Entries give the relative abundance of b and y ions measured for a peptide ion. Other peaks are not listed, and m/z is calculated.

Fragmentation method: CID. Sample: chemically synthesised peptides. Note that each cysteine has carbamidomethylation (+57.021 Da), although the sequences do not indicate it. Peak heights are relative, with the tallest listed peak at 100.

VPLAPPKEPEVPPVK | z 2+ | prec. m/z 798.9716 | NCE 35
```
246.181 Th, 1 = y2
310.213 Th, 3 = b3
343.234 Th, 3 = y3
352.229 Th, 1 = b7^2+
381.250 Th, 13 = b4
383.229 Th, 1 = y7^2+
440.287 Th, 30 = y4
447.750 Th, 1 = y8^2+
465.276 Th, 1 = b9^2+
478.302 Th, 2 = b5
511.798 Th, 1 = y9^2+
539.355 Th, 18 = y5
560.324 Th, 5 = y10^2+
575.355 Th, 1 = b6
579.332 Th, 1 = b11^2+
608.850 Th, 100 = y11^2+
627.858 Th, 1 = b12^2+
644.369 Th, 14 = y12^2+
668.398 Th, 5 = y6
676.385 Th, 5 = b13^2+
700.911 Th, 6 = y13^2+
703.450 Th, 3 = b7
725.919 Th, 11 = b14^2+
749.437 Th, 28 = y14^2+
765.451 Th, 17 = y7
832.493 Th, 4 = b8
894.493 Th, 4 = y8
929.545 Th, 1 = b9
1022.588 Th, 3 = y9
1058.588 Th, 17 = b10
1119.641 Th, 13 = y10
1157.656 Th, 32 = b11
1216.694 Th, 76 = y11
1254.709 Th, 2 = b12
1287.731 Th, 4 = y12
1400.815 Th, 4 = y13
1450.830 Th, 3 = b14
```

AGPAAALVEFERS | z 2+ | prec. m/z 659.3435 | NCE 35
```
226.119 Th, 1 = b3
262.151 Th, 4 = y2
297.156 Th, 3 = b4
368.193 Th, 11 = b5
391.194 Th, 5 = y3
439.230 Th, 14 = b6
440.232 Th, 2 = y7^2+
475.751 Th, 1 = y8^2+
511.269 Th, 1 = y9^2+
538.262 Th, 19 = y4
552.314 Th, 23 = b7
595.314 Th, 22 = y11^2+
606.822 Th, 100 = b12^2+
623.825 Th, 3 = y12^2+
651.382 Th, 12 = b8
667.305 Th, 24 = y5
766.373 Th, 33 = y6
780.425 Th, 14 = b9
879.457 Th, 23 = y7
927.493 Th, 6 = b10
950.494 Th, 26 = y8
1021.531 Th, 8 = y9
1056.536 Th, 7 = b11
1092.568 Th, 1 = y10
1189.621 Th, 1 = y11
1212.637 Th, 1 = b12
1246.643 Th, 1 = y12
```

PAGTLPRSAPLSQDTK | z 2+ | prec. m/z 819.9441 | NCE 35
```
248.160 Th, 15 = y2
327.166 Th, 6 = b4
363.187 Th, 7 = y3
426.240 Th, 2 = b9^2+
430.230 Th, 1 = y8^2+
440.250 Th, 5 = b5
491.246 Th, 3 = y4
531.309 Th, 2 = b11^2+
537.303 Th, 1 = b6
574.825 Th, 4 = b12^2+
578.278 Th, 20 = y5
600.323 Th, 2 = y11^2+
638.854 Th, 2 = b13^2+
656.865 Th, 6 = y12^2+
691.362 Th, 5 = y6
693.404 Th, 7 = b7
696.367 Th, 45 = b14^2+
707.388 Th, 5 = y13^2+
735.899 Th, 27 = y14^2+
746.891 Th, 16 = b15^2+
771.418 Th, 18 = y15^2+
780.436 Th, 11 = b8
788.415 Th, 45 = y7
851.473 Th, 53 = b9
859.452 Th, 6 = y8
946.484 Th, 7 = y9
948.526 Th, 3 = b10
1061.610 Th, 44 = b11
1102.585 Th, 3 = y10
1148.642 Th, 15 = b12
1199.638 Th, 42 = y11
1276.701 Th, 22 = b13
1312.722 Th, 7 = y12
1391.728 Th, 100 = b14
1413.770 Th, 1 = y13
1470.791 Th, 3 = y14
1492.775 Th, 6 = b15
1541.828 Th, 1 = y15
```

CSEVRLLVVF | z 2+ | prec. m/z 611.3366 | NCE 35
```
248.070 Th, 1 = b2
265.155 Th, 19 = y2
364.223 Th, 4 = y3
373.187 Th, 1 = b6^2+
373.750 Th, 1 = y6^2+
377.113 Th, 1 = b3
429.729 Th, 3 = b7^2+
476.181 Th, 2 = b4
477.307 Th, 1 = y4
479.263 Th, 46 = b8^2+
487.805 Th, 1 = y8^2+
528.797 Th, 100 = b9^2+
590.391 Th, 1 = y5
632.282 Th, 1 = b5
745.366 Th, 2 = b6
746.492 Th, 3 = y6
845.561 Th, 1 = y7
858.450 Th, 18 = b7
957.519 Th, 54 = b8
974.603 Th, 1 = y8
1056.587 Th, 6 = b9
1061.635 Th, 1 = y9
```

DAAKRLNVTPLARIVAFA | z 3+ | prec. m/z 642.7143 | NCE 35
```
187.071 Th, 2 = b2
193.605 Th, 1 = b4^2+
237.123 Th, 8 = y2
258.108 Th, 1 = b3
308.160 Th, 3 = y3
328.198 Th, 1 = b6^2+
385.219 Th, 3 = b7^2+
386.203 Th, 1 = b4
407.229 Th, 1 = y4
434.754 Th, 8 = b8^2+
479.298 Th, 21 = y9^2+
485.277 Th, 25 = b9^2+
520.313 Th, 3 = y5
529.821 Th, 3 = y10^2+
533.804 Th, 4 = b10^2+
542.305 Th, 2 = b5
590.346 Th, 6 = b11^2+
655.389 Th, 1 = b6
676.414 Th, 2 = y6
703.915 Th, 3 = b13^2+
747.451 Th, 10 = y7
760.457 Th, 6 = b14^2+
769.432 Th, 3 = b7
770.970 Th, 5 = y14^2+
809.991 Th, 46 = b15^2+
835.017 Th, 7 = y15^2+
845.510 Th, 100 = b16^2+
860.535 Th, 6 = y8
868.500 Th, 12 = b8
870.536 Th, 11 = y16^2+
919.044 Th, 37 = b17^2+
957.588 Th, 88 = y9
969.548 Th, 13 = b9
1058.636 Th, 7 = y10
1066.600 Th, 1 = b10
1157.704 Th, 1 = y11
1250.722 Th, 1 = b12
1271.747 Th, 1 = y12
```

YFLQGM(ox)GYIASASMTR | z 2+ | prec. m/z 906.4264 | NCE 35
```
276.167 Th, 2 = y2
311.139 Th, 16 = b2
407.207 Th, 9 = y3
418.718 Th, 1 = y8^2+
424.223 Th, 11 = b3
494.239 Th, 40 = y4
552.282 Th, 8 = b4
565.276 Th, 22 = y5
602.278 Th, 3 = y11^2+
609.303 Th, 6 = b5
630.789 Th, 7 = y12^2+
652.308 Th, 78 = y6
694.818 Th, 31 = y13^2+
723.345 Th, 94 = y7
751.361 Th, 87 = y14^2+
756.339 Th, 13 = b6
813.360 Th, 9 = b7
824.895 Th, 7 = y15^2+
836.429 Th, 69 = y8
976.423 Th, 24 = b8
999.493 Th, 12 = y9
1056.514 Th, 58 = y10
1089.507 Th, 44 = b9
1160.544 Th, 36 = b10
1203.550 Th, 27 = y11
1247.577 Th, 12 = b11
1260.571 Th, 100 = y12
1318.614 Th, 15 = b12
1388.630 Th, 29 = y13
1405.646 Th, 6 = b13
1501.714 Th, 8 = y14
1536.686 Th, 4 = b14
1637.734 Th, 8 = b15
```

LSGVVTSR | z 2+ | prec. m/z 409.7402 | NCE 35
```
175.119 Th, 4 = y1
201.123 Th, 30 = b2
231.637 Th, 1 = y4^2+
258.145 Th, 4 = b3
262.151 Th, 8 = y2
281.171 Th, 1 = y5^2+
309.682 Th, 8 = y6^2+
353.198 Th, 3 = y7^2+
357.213 Th, 39 = b4
363.199 Th, 28 = y3
456.282 Th, 12 = b5
462.267 Th, 100 = y4
557.329 Th, 3 = b6
561.336 Th, 7 = y5
618.357 Th, 80 = y6
644.361 Th, 1 = b7
705.389 Th, 17 = y7
```

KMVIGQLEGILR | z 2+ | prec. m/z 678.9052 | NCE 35
```
260.143 Th, 4 = b2
288.203 Th, 9 = y2
359.211 Th, 9 = b3
401.287 Th, 3 = y3
443.261 Th, 1 = y8^2+
458.309 Th, 28 = y4
472.295 Th, 21 = b4
499.803 Th, 2 = y9^2+
529.317 Th, 9 = b5
535.307 Th, 1 = b10^2+
587.351 Th, 17 = y5
591.849 Th, 1 = b11^2+
614.858 Th, 3 = y11^2+
657.375 Th, 11 = b6
700.435 Th, 19 = y6
770.459 Th, 7 = b7
828.494 Th, 16 = y7
885.515 Th, 100 = y8
899.502 Th, 14 = b8
956.523 Th, 1 = b9
998.599 Th, 70 = y9
1069.607 Th, 9 = b10
1097.668 Th, 57 = y10
1182.692 Th, 11 = b11
1228.708 Th, 34 = y11
```